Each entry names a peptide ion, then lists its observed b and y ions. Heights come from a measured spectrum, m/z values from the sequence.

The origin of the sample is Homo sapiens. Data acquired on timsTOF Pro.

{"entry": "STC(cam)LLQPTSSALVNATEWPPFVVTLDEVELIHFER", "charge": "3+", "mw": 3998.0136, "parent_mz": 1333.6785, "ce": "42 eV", "x": [575.286, 462.202, 703.344, 1500.769, 1075.509], "int": [100, 62, 60, 53, 46], "ann": ["b5", "b4", "b6", "y12", "b10"]}

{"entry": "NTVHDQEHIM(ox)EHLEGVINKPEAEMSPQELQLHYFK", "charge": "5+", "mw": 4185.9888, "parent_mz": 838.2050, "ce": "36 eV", "x": [825.403, 481.210, 943.429, 354.197, 567.252, 651.846, 973.969, 707.388, 1302.684, 999.971, 835.446, 348.159, 1074.496, 1389.716, 948.530, 457.245, 695.362, 452.225, 1077.573, 294.181, 865.384, 594.303, 675.791, 1151.580], "int": [100, 79, 78, 77, 63, 63, 59, 53, 51, 47, 39, 38, 38, 37, 35, 34, 32, 31, 29, 28, 27, 22, 22, 15], "ann": ["y13++", "b8++", "b16++", "y5++", "b5", "y10++", "y16++", "y5", "y10", "b17++", "y6", "b6++", "b9", "y11", "y7", "y3", "y11++", "b4", "y8", "y2", "b14++", "y4", "b11++", "y19++"]}

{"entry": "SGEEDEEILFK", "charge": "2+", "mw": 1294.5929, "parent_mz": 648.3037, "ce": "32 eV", "x": [294.181, 893.461, 776.258, 1002.426, 274.103, 1151.547, 1022.504, 407.265, 889.342, 520.349, 403.146, 518.173, 778.435, 649.392], "int": [100, 91, 82, 78, 75, 75, 74, 72, 55, 54, 45, 41, 33, 6], "ann": ["y2", "y7", "b7", "b9", "b3", "y9", "y8", "y3", "b8", "y4", "b4", "b5", "y6", "y5"]}

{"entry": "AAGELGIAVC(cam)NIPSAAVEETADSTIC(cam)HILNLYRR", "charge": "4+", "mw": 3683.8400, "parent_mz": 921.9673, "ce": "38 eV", "x": [683.372, 830.933, 773.420, 916.975, 1095.552, 612.335, 782.441, 1046.018, 1056.514, 1169.598], "int": [100, 83, 77, 64, 58, 54, 51, 50, 47, 33], "ann": ["b8", "y13++", "y12++", "y15++", "y18++", "b7", "b9", "y17++", "b11", "b12"]}

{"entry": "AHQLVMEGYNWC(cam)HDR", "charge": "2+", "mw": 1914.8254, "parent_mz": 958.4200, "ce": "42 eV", "x": [337.162, 450.246, 549.314, 680.355, 1236.485], "int": [100, 91, 50, 33, 8], "ann": ["b3", "b4", "b5", "b6", "y9"]}

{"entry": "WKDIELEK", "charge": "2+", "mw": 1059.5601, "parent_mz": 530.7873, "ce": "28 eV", "x": [874.488, 389.239, 746.393, 631.366, 315.182, 518.282, 430.208, 914.462, 785.419, 276.155, 672.335], "int": [100, 99, 86, 75, 66, 54, 50, 47, 37, 36, 29], "ann": ["y7", "y3", "y6", "y5", "b2", "y4", "b3", "b7", "b6", "y2", "b5"]}

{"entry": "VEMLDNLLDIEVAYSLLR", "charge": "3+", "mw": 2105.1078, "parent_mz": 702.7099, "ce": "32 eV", "x": [588.270, 411.248, 229.118, 821.488, 815.397, 722.420, 401.287, 928.481, 950.531, 1063.615, 360.159, 488.319, 702.313, 1285.634, 1455.740, 1043.508, 1178.642, 651.382], "int": [100, 97, 87, 73, 70, 63, 58, 58, 58, 55, 55, 54, 32, 24, 15, 14, 12, 5], "ann": ["b5", "y7++", "b2", "y7", "b7", "y6", "y3", "b8", "y8", "y9", "b3", "y4", "b6", "b11", "b13", "b9", "y10", "y5"]}

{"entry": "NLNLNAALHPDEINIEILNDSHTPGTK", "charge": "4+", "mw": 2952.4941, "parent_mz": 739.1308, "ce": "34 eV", "x": [1122.069, 656.331, 402.235, 956.443, 765.389, 651.826, 711.378, 591.809, 228.134, 455.261, 1306.669, 886.452, 996.997, 727.373, 842.400, 535.267], "int": [100, 81, 68, 66, 65, 63, 63, 60, 60, 56, 54, 42, 41, 37, 37, 6], "ann": ["y20++", "y12++", "y4", "y9", "b14++", "b12++", "b7", "y11++", "b2", "b4", "y24++", "b16++", "y18++", "y7", "y8", "y10++"]}

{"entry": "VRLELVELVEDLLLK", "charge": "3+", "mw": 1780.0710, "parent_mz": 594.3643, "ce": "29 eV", "x": [471.797, 829.503, 601.392, 710.456, 839.499, 841.509, 730.435], "int": [100, 90, 69, 64, 59, 50, 46], "ann": ["y8++", "y7", "y5", "b6", "b7", "y14++", "y6"]}

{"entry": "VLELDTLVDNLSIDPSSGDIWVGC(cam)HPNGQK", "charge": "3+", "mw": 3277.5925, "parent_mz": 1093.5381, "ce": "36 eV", "x": [342.202, 455.286, 591.777, 869.902, 883.513, 1084.016, 983.957, 1248.085, 1225.667, 1027.473, 897.400, 543.289, 784.445], "int": [100, 90, 86, 69, 61, 56, 55, 47, 46, 45, 29, 27, 6], "ann": ["b3", "b4", "y10++", "y16++", "b8", "y20++", "y18++", "y23++", "b11", "y19++", "y8", "y5", "b7"]}

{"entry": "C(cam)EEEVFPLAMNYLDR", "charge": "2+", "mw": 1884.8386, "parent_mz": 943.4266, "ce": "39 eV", "x": [647.234, 290.081, 548.166, 1092.551, 794.303, 680.336, 1239.619, 995.498, 403.230, 882.414, 419.123, 1075.476, 811.377, 1483.623, 1206.517, 1467.730, 1004.439], "int": [100, 94, 93, 81, 70, 59, 49, 41, 40, 38, 29, 28, 23, 15, 11, 10, 10], "ann": ["b5", "b2", "b4", "y9", "b6", "y5", "y10", "y8", "y3", "y7", "b3", "b9", "y6", "b12", "b10", "y12", "b8"]}